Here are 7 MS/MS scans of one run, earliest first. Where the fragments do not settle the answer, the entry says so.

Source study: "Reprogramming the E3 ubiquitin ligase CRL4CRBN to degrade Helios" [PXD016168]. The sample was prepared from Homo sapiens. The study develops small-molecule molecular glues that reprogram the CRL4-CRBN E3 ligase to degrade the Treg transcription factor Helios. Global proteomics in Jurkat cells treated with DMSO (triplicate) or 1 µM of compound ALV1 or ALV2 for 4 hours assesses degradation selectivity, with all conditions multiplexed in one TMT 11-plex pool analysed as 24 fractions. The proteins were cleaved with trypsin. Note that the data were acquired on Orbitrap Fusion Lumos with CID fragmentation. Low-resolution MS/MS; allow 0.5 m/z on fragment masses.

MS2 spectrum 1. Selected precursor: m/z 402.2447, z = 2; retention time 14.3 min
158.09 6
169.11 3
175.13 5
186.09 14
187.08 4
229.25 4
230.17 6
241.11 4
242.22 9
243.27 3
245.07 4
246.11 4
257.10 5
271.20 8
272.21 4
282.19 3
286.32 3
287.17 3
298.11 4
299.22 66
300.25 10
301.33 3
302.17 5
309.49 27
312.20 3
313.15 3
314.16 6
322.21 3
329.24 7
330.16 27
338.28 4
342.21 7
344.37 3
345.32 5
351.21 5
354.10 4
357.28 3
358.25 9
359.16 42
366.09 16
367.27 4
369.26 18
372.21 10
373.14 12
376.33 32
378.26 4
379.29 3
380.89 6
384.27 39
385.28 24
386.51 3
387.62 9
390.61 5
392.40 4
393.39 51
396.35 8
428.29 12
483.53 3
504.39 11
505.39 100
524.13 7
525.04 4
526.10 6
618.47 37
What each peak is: no ion series assigned
Ranking: unknown

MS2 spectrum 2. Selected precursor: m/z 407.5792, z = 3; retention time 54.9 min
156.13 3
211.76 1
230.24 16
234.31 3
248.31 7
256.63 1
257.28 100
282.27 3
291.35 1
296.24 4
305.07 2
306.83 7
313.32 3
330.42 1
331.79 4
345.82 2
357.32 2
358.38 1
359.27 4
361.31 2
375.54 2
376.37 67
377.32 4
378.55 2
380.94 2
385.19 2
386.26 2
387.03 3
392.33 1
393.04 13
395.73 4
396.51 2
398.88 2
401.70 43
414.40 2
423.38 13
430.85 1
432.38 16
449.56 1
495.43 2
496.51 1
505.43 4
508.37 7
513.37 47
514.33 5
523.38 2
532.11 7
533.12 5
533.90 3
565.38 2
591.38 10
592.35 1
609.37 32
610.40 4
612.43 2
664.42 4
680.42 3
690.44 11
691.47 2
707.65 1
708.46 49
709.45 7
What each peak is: no ion series assigned
Ranking: not identified

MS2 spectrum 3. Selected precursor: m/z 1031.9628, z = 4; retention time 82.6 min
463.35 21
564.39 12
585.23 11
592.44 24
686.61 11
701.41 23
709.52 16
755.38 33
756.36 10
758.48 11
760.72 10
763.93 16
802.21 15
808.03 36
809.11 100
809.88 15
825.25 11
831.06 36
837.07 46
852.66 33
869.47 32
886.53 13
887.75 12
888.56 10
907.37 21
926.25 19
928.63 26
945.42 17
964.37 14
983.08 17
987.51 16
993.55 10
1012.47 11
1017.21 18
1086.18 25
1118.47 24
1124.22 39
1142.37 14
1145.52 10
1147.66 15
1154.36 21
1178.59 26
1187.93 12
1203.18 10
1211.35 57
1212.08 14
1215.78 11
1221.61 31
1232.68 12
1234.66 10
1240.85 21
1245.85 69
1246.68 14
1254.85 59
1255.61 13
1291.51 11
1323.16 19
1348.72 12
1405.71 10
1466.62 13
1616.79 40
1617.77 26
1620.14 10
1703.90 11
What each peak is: no ion series assigned
Ranking: no confident match

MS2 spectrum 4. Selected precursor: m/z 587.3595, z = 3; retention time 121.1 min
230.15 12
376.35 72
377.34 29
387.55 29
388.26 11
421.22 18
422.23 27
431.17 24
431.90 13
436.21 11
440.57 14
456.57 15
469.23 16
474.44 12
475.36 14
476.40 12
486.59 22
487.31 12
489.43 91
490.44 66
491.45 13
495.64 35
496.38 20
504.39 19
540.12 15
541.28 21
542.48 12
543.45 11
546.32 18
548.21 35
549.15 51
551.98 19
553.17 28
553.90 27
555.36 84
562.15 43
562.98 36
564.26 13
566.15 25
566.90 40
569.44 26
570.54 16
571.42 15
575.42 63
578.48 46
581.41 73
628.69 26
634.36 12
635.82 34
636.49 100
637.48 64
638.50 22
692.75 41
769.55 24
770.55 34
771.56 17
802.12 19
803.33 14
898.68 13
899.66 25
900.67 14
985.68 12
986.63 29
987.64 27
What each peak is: no ion series assigned
Ranking: no reliable match

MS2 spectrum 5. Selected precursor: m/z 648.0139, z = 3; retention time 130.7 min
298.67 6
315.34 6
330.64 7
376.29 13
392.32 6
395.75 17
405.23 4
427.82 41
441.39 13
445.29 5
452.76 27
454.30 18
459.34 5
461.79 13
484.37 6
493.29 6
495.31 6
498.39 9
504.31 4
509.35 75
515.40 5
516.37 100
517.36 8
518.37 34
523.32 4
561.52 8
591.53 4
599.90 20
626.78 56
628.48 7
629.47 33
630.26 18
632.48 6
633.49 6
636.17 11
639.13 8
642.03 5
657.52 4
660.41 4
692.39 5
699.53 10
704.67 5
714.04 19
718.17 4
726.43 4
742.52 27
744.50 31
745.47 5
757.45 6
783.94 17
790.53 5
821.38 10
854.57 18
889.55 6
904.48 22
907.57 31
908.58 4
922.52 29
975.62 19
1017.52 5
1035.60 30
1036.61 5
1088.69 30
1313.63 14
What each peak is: no ion series assigned
Ranking: no reliable match

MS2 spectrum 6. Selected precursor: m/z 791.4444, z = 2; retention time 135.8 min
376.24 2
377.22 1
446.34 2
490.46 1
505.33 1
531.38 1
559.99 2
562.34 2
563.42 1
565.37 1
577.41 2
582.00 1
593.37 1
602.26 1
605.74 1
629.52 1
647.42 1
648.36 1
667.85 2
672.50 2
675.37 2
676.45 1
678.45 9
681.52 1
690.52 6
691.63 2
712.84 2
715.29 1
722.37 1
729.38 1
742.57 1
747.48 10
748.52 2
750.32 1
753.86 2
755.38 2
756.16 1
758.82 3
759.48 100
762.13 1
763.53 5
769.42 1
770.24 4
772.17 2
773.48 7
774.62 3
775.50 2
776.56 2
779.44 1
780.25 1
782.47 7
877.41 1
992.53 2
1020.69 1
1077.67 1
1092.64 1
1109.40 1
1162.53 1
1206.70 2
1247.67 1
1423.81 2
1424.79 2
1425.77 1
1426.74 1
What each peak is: prec-H2O^2 at 782.47 | y5 at 770.24 | y1 at 376.24 | b9 at 1206.70
Ranking: {"[+229.1629]-MNSHLAPPEK[+229.1629]": 0.35, "[+229.1629]-M[+15.9949]MGLEVLGEK[+229.1629] isolated at M+1": 0.25, "none of these": 0.40}
The fragments do not clearly separate these candidates.

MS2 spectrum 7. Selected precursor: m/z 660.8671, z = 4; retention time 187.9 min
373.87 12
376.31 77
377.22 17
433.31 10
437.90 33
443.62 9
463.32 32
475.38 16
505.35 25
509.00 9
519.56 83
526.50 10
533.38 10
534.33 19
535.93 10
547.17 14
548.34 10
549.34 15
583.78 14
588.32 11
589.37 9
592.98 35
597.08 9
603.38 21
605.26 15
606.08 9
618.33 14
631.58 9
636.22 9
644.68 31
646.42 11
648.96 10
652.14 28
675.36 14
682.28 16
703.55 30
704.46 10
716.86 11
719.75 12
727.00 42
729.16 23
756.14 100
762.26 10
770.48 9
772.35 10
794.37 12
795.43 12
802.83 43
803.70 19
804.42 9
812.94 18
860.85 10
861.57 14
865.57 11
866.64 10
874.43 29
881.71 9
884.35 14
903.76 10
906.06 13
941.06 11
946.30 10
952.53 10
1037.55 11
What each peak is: y1 at 376.31 | y14^2 at 802.83 | b8^2 at 592.98 | b6^2 at 437.90 | y2 at 463.32 | b6 at 874.43 | y13^2 at 729.16 | y3 at 534.33 | b12^2 at 812.94 | y1 13C at 377.22 | b4 at 675.36 | y4-NH3 at 588.32 | b7 at 1037.55
Ranking: {"[+229.1629]-VSQMAQYFEPLTLAAVGAASK[+229.1629]": 0.95}